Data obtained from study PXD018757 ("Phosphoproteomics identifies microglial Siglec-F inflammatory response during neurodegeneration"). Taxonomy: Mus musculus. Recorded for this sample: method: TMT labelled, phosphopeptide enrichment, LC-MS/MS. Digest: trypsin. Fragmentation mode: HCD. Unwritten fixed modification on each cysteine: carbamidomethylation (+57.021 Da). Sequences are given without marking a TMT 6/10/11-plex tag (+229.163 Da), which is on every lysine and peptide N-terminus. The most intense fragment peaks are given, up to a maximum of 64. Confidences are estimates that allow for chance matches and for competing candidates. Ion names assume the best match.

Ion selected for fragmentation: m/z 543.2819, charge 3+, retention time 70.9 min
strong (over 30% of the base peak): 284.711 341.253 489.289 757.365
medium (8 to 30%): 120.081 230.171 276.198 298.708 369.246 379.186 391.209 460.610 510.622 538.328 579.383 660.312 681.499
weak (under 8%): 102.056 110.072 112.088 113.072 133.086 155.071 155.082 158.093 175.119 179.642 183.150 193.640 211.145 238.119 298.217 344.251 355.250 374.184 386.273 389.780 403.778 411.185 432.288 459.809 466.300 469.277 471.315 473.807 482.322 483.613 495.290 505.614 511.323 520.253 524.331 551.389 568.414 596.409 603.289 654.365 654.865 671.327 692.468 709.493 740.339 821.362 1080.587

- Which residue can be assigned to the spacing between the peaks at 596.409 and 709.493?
  That is a gap of 113.084, so it matches leucine or isoleucine (L/I) (residue mass 113.084).

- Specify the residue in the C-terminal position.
  The residue is arginine (R).

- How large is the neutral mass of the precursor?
  1626.824 Da [(m/z − 1.00728) × 3].

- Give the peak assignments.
  175.119 (y1) | 386.273 (b1) | 193.640 (b1(2+)) | 596.409 (b3) | 298.708 (b3(2+)) | 709.493 (b4) | 355.250 (b4(2+)) | 403.778 (b5(2+)) | 432.288 (b6(2+)) | 158.093 (y1-17) | 391.209 (y3-98) | 520.253 (y4-98) | 821.362 (y7-98) | 411.185 (y7-98(2+)) | 466.300 (b2-17) | 579.383 (b3-17) | 692.468 (b4-17) | 568.414 (a3) | 681.499 (a4) | 510.622 (p-98(3+)) | 102.056 (imm E) | 112.088 (imm R-17) | 120.081 (imm F) | 230.171 (cleaved tag)

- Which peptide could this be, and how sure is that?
  RPIIPGM(ox)EFS(ph)R
Confidence: 99%

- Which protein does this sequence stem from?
  Sphingosine 1-phosphate receptor 1 (S1pr1, O08530), residues 342 to 352 (not unique: other genes encoding it, 1).